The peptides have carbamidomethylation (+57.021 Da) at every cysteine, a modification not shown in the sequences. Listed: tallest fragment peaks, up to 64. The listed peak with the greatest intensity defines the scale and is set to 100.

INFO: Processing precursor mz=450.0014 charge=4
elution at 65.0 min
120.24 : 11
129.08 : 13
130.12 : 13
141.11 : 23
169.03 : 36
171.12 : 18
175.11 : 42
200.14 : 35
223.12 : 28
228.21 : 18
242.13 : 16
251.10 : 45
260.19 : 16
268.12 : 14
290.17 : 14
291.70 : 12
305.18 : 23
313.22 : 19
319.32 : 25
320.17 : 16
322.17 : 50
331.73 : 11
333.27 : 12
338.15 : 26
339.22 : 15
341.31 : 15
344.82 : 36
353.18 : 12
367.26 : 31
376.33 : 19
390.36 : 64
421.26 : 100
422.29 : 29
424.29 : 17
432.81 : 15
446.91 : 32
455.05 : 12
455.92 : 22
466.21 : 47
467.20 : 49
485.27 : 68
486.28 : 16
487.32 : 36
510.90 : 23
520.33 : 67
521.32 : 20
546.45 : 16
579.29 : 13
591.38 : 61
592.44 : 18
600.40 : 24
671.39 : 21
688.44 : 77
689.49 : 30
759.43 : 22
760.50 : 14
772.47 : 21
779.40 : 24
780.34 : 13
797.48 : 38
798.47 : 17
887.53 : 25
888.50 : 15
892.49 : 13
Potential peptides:
1. HLSFPTNIQAPAVVFR (secure)
Formula: C84H129N23O21; Calculated mass: 1795.9733 Da; Precursor error: +1.8 ppm; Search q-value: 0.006; From protein: Isoform C of Fibulin-1 (FBLN1, P23142-4); Position in protein: 590-605; Precursor neutral mass: 1795.976 Da
Matched peaks: y1 at 175.11; y2 at 322.17; y3 at 421.26; y4 at 520.33; y5 at 591.38; y6 at 688.44; y6 2+ at 344.82; y7 at 759.43; y8 at 887.53; b2 at 251.10; b3 at 338.15; b4 at 485.27; b5 2+ at 291.70; b7 at 797.48; b8 2+ at 455.92; y2-NH3 at 305.18; y6-NH3 at 671.39; b4-H2O at 467.20; b7-H2O at 779.40; b8-H2O at 892.49; b8-H2O 2+ at 446.91; b9-H2O 2+ at 510.90; b10-H2O 2+ at 546.45; a2 at 223.12; imm(F) at 120.24; y3 M+1 at 422.29; b4 M+1 at 486.28; y4 M+1 at 521.32; y5 M+1 at 592.44; y6 M+1 at 689.49; y7 M+1 at 760.50; b7 M+1 at 798.47; y8 M+1 at 888.50

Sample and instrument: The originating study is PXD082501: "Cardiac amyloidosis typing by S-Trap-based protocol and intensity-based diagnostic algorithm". The sample was taken from Homo sapiens. Enzymatic digestion was performed using trypsin. Fragment spectra were generated by HCD and measured on Orbitrap Fusion. Low-resolution MS/MS; allow 0.5 m/z on fragment masses.